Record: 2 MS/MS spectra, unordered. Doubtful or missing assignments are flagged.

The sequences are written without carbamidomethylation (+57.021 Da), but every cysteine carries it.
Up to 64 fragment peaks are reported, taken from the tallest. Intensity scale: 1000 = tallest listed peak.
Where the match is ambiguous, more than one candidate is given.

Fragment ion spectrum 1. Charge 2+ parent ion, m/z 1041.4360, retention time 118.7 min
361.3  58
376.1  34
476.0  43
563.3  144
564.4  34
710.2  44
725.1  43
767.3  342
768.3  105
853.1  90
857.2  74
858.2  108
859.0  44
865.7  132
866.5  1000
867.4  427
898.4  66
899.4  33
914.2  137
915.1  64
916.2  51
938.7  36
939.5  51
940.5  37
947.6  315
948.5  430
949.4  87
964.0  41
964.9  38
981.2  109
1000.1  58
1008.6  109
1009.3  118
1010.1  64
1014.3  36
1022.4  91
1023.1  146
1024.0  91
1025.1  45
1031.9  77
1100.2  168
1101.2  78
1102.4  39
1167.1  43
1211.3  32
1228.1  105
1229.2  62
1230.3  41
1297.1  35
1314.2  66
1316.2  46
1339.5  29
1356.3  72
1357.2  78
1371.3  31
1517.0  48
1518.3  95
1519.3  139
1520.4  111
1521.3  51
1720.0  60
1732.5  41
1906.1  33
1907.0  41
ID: GEYPDYQQWM[Oxidation]GFSDSVR at M+1 99%
Stretches of unproven order: G1-E2, P4-D5, D14-R17
Matched peaks:
361.3  58 [?]
376.1  34 [?]
476.0  43 [y4]
563.3  144 [y5]
564.4  34 [y5 isotope]
710.2  44 [y6]
725.1  43 [b6]
767.3  342 [y7]
768.3  105 [y7 isotope]
853.1  90 [b7]
857.2  74 [?]
858.2  108 [?]
859.0  44 [?]
865.7  132 [?]
866.5  1000 [y14^2+]
867.4  427 [?]
898.4  66 [?]
899.4  33 [?]
914.2  137 [y8]
915.1  64 [y8 isotope]
916.2  51 [?]
938.7  36 [?]
939.5  51 [?]
940.5  37 [?]
947.6  315 [y15^2+]
948.5  430 [?]
949.4  87 [?]
964.0  41 [?]
964.9  38 [?]
981.2  109 [b8]
1000.1  58 [?]
1008.6  109 [?]
1009.3  118 [?]
1010.1  64 [?]
1014.3  36 [?]
1022.4  91 [?]
1023.1  146 [?]
1024.0  91 [?]
1025.1  45 [?]
1031.9  77 [parent-H2O^2+]
1100.2  168 [y9]
1101.2  78 [y9 isotope]
1102.4  39 [?]
1167.1  43 [?]
1211.3  32 [y10-NH3]
1228.1  105 [y10]
1229.2  62 [y10 isotope]
1230.3  41 [?]
1297.1  35 [?]
1314.2  66 [b10]
1316.2  46 [?]
1339.5  29 [y11-NH3]
1356.3  72 [y11]
1357.2  78 [?]
1371.3  31 [b11]
1517.0  48 [?]
1518.3  95 [b12]
1519.3  139 [y12]
1520.4  111 [y12 isotope]
1521.3  51 [?]
1720.0  60 [?]
1732.5  41 [?]
1906.1  33 [?]
1907.0  41 [?]

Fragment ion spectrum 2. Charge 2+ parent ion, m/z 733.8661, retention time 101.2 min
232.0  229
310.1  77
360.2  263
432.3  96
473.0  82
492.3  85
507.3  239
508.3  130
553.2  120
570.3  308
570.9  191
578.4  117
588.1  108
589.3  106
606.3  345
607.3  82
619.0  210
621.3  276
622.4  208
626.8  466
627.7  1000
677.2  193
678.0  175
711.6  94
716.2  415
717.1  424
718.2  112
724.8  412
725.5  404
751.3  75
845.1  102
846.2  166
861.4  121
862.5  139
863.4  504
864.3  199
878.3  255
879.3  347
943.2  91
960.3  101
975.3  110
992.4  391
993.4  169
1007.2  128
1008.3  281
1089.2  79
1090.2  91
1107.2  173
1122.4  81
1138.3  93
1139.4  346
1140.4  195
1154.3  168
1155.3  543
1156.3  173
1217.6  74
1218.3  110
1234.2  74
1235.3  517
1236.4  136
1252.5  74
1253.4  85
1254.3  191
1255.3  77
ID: LVVFEQEN[Deamidated]FQGR 55%; alternatively LVVFEQ[Deamidated]ENFQGR 30%
Matched peaks (first sequence):
232.0  229 [y2]
310.1  77 [?]
360.2  263 [y3]
432.3  96 [?]
473.0  82 [?]
492.3  85 [?]
507.3  239 [y4]
508.3  130 [?]
553.2  120 [?]
570.3  308 [b5-H2O]
570.9  191 [?]
578.4  117 [y9^2+]
588.1  108 [b5]
589.3  106 [?]
606.3  345 [?]
607.3  82 [?]
619.0  210 [?]
621.3  276 [?]
622.4  208 [?]
626.8  466 [?]
627.7  1000 [y10^2+]
677.2  193 [y11^2+]
678.0  175 [?]
711.6  94 [?]
716.2  415 [b6]
717.1  424 [?]
718.2  112 [?]
724.8  412 [parent-H2O^2+]
725.5  404 [?]
751.3  75 [y6]
845.1  102 [?]
846.2  166 [?]
861.4  121 [?]
862.5  139 [?]
863.4  504 [?]
864.3  199 [?]
878.3  255 [?]
879.3  347 [y7]
943.2  91 [?]
960.3  101 [b8]
975.3  110 [?]
992.4  391 [?]
993.4  169 [?]
1007.2  128 [?]
1008.3  281 [y8]
1089.2  79 [b9-H2O]
1090.2  91 [?]
1107.2  173 [?]
1122.4  81 [?]
1138.3  93 [y9-NH3]
1139.4  346 [?]
1140.4  195 [?]
1154.3  168 [?]
1155.3  543 [y9]
1156.3  173 [y9 isotope]
1217.6  74 [b10-H2O]
1218.3  110 [?]
1234.2  74 [?]
1235.3  517 [b10]
1236.4  136 [b10 isotope]
1252.5  74 [?]
1253.4  85 [?]
1254.3  191 [y10]
1255.3  77 [y10 isotope]

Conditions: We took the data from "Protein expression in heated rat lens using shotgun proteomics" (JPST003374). Cultured rat lenses; proteins digested for shotgun LC-MS/MS on an LTQ Orbitrap; label-free semiquantification by spectral counting. The proteins had been digested by trypsin. The instrument in this experiment was LTQ Orbitrap; ions were fragmented by CID. The fragment scans are low resolution (about ±0.5 m/z).